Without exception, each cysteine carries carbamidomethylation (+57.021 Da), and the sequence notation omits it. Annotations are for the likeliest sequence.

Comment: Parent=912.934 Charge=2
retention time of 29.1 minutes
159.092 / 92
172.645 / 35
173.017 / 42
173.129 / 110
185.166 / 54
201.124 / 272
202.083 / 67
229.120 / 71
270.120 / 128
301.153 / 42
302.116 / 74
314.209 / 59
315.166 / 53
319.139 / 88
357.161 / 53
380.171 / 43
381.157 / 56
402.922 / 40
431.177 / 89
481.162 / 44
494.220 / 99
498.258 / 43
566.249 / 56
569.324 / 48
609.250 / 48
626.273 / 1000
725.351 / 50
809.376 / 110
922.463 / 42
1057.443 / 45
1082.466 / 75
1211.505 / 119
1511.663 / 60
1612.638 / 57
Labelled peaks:
ion	m/z
y2 +HN	270.120
y5 +PMQ	626.273
y6 +V	725.351
y10	1082.466
y11 +E	1211.505
y14 +SNV	1511.663
b2 +SL	201.124
b3 +L	314.209
y3-18	380.171
y3-17	381.157
y5-17	609.250
b5-17	498.258
a2	173.129
int. SN	202.083
int. VE	229.120
int. SNV	301.153
int. LSN	315.166
int. PMQ	357.161
int. PMQH	494.220
Suggested sequence: SLLSNVEGDNAVPMQHN
Match probability: 0.90
Elemental formula: C75H121N23O28S; Calculated mass: 1823.8472 Da; Share of listed intensity explained: 73%; Bond coverage: 7 of 16; Observed mass: 1823.853 Da; Peptide ends: one end was not made by the enzyme

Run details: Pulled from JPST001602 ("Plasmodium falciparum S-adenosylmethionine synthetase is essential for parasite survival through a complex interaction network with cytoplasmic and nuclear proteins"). The sample: organism: Plasmodium falciparum; strain: NF54; extract: streptavidin pull-down of biotinylated proteins; method: nanoLC-MS/MS Orbitrap Exploris 480 DDA positive mode. Digested with trypsin. Fragmentation: HCD.